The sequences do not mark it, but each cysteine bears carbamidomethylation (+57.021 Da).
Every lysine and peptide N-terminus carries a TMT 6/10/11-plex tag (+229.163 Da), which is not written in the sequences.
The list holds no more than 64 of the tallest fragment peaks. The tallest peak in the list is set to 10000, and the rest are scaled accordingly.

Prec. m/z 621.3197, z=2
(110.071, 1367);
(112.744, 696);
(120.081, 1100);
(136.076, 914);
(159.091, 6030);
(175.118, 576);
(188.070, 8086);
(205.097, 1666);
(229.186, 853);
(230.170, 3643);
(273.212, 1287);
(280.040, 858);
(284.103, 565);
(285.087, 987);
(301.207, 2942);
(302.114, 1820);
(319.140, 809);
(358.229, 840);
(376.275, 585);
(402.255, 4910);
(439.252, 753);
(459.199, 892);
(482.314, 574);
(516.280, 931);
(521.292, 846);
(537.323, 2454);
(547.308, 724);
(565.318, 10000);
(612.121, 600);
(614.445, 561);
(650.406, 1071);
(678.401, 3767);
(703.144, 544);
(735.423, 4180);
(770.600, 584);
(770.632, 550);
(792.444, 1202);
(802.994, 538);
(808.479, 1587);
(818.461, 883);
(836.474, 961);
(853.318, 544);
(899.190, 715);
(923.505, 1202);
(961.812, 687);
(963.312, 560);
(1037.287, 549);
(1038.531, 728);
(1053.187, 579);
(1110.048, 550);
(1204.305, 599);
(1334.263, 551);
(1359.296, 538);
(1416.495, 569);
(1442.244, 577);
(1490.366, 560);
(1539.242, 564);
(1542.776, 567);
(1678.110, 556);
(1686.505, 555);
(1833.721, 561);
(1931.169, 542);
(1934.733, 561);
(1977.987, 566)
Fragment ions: 205.097 y1 +W, 319.140 y2 +N, 301.207 b1 +A, 402.255 b2 +T, 565.318 b3 +Y, 678.401 b4 +I, 735.423 b5 +G, 836.474 b6 +T, 923.505 b7 +S, 302.114 y2-NH3, 547.308 b3-H2O, 818.461 b6-H2O, 273.212 a1, 537.323 a3, 650.406 a4, 808.479 a6, 136.076 imm(Y), 159.091 imm(W), 230.170 intact tag
Ranking:
  ATYIGTSNW 99%
Bond coverage: 8 of 8
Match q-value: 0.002
Source protein: 5'-3' exonuclease PLD3 (PLD3, Q8IV08)
Protein positions: 425-433
Taxon: Homo sapiens
Specificity: one end was not made by the enzyme

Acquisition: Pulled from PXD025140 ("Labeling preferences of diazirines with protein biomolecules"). The sample originates from Homo sapiens. Sample details: strain: SK-N-SH; material: cells; extract: streptavidin enrichment of probe-labelled proteins, tryptic peptides; fraction: fraction 3. Proteolysis: trypsin. MS instrument: Orbitrap Fusion | fragmentation: HCD.